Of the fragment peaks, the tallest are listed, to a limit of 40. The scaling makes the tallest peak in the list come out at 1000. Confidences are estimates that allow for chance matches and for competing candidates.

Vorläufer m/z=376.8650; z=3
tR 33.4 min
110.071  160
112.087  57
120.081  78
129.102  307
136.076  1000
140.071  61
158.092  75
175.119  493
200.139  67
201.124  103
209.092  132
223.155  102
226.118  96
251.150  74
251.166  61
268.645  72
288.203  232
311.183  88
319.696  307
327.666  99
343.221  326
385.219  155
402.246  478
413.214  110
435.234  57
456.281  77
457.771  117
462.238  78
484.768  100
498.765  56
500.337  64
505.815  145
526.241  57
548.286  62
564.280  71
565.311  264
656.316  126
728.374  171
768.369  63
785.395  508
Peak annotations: 112.087 -> Imm-R-NH3, 136.076 -> Imm-Y, 158.092 -> y1-NH3, 175.119 -> y1, 288.203 -> y2, 385.219 -> y3-NH3, 402.246 -> y3, 548.286 -> y4-NH3, 564.280 -> b5, 565.311 -> y4, 728.374 -> y5, 768.369 -> y6-NH3, 785.395 -> y6
Candidates: {"TNKGYYNLR": "very high"}
Modifications: none
Chemical formula: C50H77N15O15
Precursor error: +0.7 ppm
Matched intensity: 54%
Backbone bonds with an ion: 6 of 8
Observed mass: 1127.573 Da

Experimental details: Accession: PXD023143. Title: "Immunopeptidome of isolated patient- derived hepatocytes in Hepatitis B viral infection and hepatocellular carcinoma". The material is from Homo sapiens. Sample conditions: extract: HLA-I bound peptides (immunoprecipitation). Note that the peptides were measured with no protease digestion. MS2 spectra: HCD, acquired on Orbitrap Fusion Lumos.